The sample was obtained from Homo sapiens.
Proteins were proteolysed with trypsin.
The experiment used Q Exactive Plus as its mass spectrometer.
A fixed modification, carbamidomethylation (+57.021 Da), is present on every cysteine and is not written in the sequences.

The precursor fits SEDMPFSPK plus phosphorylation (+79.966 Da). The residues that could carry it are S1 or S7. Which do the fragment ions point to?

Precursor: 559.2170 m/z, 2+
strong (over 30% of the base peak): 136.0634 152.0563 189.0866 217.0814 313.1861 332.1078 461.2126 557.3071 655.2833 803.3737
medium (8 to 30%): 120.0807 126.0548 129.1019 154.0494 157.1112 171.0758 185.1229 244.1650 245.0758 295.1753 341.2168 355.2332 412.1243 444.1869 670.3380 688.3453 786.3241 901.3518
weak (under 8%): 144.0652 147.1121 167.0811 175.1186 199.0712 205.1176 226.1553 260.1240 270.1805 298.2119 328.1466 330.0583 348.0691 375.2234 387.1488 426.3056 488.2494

Placement on S7 fits b2 at 217.0814, b3 at 332.1078 and y5 at 655.2833; placement on S1 does not. It is on S7, making the peptide SEDMPFS[Phospho]PK.

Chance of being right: 99%
Fragment matches:
120.0807 → imm(F)
129.1019 → y1-H2O
147.1121 → y1
189.0866 → a2
199.0712 → b2-H2O
217.0814 → b2
226.1553 → y2-H2O
244.1650 → y2
245.0758 → internal-ED
313.1861 → y3-H3PO4
328.1466 → y5++
332.1078 → b3
412.1243 → internal-PFS[Phospho]
557.3071 → y5-H3PO4
655.2833 → y5
688.3453 → y6-H3PO4
786.3241 → y6
803.3737 → y7-H3PO4
901.3518 → y7